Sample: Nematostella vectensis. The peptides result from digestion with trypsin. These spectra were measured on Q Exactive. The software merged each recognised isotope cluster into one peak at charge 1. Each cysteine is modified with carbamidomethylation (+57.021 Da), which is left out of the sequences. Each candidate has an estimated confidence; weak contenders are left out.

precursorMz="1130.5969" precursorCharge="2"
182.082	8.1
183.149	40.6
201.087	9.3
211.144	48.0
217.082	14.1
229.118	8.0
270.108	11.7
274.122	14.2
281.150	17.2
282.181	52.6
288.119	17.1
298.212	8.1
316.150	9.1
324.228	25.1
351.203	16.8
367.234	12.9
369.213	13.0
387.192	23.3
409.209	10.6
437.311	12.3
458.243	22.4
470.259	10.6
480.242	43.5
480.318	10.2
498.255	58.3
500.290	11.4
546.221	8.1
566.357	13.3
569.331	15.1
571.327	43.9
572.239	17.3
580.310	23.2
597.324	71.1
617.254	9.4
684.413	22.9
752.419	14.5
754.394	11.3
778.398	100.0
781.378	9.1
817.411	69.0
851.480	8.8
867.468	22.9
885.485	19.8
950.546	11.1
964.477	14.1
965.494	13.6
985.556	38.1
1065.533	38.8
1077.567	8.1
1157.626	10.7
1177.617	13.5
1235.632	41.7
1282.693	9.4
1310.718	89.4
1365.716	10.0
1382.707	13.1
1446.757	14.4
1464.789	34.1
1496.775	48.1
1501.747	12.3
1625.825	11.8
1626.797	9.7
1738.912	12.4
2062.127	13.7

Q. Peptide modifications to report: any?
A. No, none.

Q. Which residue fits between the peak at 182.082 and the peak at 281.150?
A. The match is valine (V): gap 99.068, residue mass 99.068.

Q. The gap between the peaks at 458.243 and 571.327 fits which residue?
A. Peak-to-peak difference 113.084; matches leucine or isoleucine (L/I), residue mass 113.084.

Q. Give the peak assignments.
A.
y(1) +Y 182.082
y(2) +V 281.150
y(7) 778.398
y(10) +STV 1065.533
b(3) +AII 298.212
b(4) +C 458.243
b(5) +I 571.327
b(6) +I 684.413
b(8) +SN 885.485
b(12) 1282.693
b(8)-18 867.468
b(13)-18 1365.716
b(14)-18 1464.789
internal ASE-18 270.108
internal PIA 282.181
internal ASE 288.119
internal SEV 316.150
internal PIAS 369.213
internal PIASE 498.255
internal IICI 500.290
internal PIASEV 597.324

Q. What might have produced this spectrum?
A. AIICIISNPVNSTVPIASEVY
Estimated probability: 99%

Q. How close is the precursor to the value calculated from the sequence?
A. From the calculated m/z, 1130.5983, an error of -1.2 ppm follows.